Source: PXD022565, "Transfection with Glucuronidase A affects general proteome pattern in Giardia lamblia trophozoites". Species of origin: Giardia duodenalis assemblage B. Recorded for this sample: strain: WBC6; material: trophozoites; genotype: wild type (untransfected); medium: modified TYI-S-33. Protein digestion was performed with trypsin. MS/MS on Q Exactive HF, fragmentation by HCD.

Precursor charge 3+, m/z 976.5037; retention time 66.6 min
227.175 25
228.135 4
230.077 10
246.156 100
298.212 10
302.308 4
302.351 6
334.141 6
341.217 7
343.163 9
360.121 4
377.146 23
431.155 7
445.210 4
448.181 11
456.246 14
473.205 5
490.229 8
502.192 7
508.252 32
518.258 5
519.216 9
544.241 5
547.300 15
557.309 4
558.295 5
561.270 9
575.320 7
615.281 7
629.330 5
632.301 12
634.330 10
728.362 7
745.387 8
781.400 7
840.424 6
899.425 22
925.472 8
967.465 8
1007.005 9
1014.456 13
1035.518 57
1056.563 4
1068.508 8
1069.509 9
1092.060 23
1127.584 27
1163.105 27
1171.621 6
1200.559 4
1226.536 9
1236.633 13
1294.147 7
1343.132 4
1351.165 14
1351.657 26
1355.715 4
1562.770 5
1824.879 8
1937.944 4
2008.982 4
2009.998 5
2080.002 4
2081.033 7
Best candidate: LINDFAAIGYGLLAIRPDDYLDFDAR
ID confidence: 0.99
Molecular formula: C135H203N33O40
Calculated mass: 2926.4865 Da
Error: +0.9 ppm
Explained intensity: 71%
Stretches of unproven order: G11-L12, L13-R16, P17-D18, Y20-D22, F23-D24, A25-R26
Peak identities:
227.175 25 b2
228.135 4 int(IN)
230.077 10 int(ND)
246.156 100 y2
298.212 10 int(LLA)
302.308 4 ?
302.351 6 ?
334.141 6 int(DFA)
341.217 7 b3
343.163 9 int(IND)
360.121 4 ?
377.146 23 int(NDF)
431.155 7 ?
445.210 4 ?
448.181 11 int(NDFA)
456.246 14 b4
473.205 5 ?
490.229 8 int(INDF)
502.192 7 ?
508.252 32 y4
518.258 5 ?
519.216 9 ?
544.241 5 ?
547.300 15 ?
557.309 4 ?
558.295 5 ?
561.270 9 ?
575.320 7 ?
615.281 7 ?
629.330 5 ?
632.301 12 ?
634.330 10 ?
728.362 7 b7-NH3
745.387 8 b7
781.400 7 ?
840.424 6 y14 2+
899.425 22 y7
925.472 8 y16 2+
967.465 8 ?
1007.005 9 y17 2+
1014.456 13 y8
1035.518 57 y18 2+
1056.563 4 ?
1068.508 8 ?
1069.509 9 ?
1092.060 23 y19 2+
1127.584 27 y20 2+
1163.105 27 y21 2+
1171.621 6 ?
1200.559 4 ?
1226.536 9 y10
1236.633 13 y22 2+
1294.147 7 y23 2+
1343.132 4 ?
1351.165 14 y24 2+
1351.657 26 y24 2+ isotope
1355.715 4 ?
1562.770 5 ?
1824.879 8 ?
1937.944 4 ?
2008.982 4 ?
2009.998 5 ?
2080.002 4 ?
2081.033 7 ?